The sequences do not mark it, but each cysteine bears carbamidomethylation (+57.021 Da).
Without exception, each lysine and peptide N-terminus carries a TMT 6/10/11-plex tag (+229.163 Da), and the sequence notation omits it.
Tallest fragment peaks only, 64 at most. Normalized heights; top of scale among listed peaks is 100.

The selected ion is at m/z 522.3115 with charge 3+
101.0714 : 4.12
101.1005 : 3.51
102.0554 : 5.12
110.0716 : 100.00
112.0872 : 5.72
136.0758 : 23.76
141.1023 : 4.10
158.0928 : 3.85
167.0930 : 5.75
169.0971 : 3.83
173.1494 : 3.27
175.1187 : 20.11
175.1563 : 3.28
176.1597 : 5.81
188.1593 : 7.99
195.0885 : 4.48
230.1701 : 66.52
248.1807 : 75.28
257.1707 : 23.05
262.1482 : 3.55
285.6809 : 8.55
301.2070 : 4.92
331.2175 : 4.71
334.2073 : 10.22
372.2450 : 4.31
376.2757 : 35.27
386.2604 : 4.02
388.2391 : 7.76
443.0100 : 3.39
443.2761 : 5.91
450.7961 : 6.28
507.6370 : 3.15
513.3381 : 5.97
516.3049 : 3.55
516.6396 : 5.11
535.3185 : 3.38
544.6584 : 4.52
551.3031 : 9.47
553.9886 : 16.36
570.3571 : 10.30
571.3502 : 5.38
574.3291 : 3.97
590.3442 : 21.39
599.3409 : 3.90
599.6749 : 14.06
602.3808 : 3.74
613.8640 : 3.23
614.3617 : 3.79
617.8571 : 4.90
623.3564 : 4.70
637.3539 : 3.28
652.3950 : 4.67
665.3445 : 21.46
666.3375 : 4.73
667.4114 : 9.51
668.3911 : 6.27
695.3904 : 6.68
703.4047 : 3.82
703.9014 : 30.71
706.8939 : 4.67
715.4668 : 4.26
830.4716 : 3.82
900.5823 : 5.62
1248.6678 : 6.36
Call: TGYNPALKSR
Probability: 0.99
Close rivals: none in contention
Theoretical neutral mass: 1563.9139 Da
Mass error: -0.8 ppm
Explained intensity: 29%
Backbone bonds with an ion: 6 of 9
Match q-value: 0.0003
Annotation: 112.0872 immonium R-NH3, 136.0758 immonium Y, 158.0928 y1-NH3, 175.1187 y1, 230.1701 intact tag, 262.1482 y2, 331.2175 b1, 388.2391 b2, 450.7961 y6++, 516.3049 parent-H2O+++, 516.6396 parent-NH3+++, 551.3031 b3, 602.3808 y3-NH3, 617.8571 y9++, 637.3539 a4, 652.3950 b8++, 665.3445 b4, 715.4668 y4-NH3, 900.5823 y6

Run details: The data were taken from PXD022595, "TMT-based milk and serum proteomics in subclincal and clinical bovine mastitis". Sample from Bos taurus. Recorded for this sample: material: serum. The digesting enzyme was trypsin. Which instrument? Q Exactive.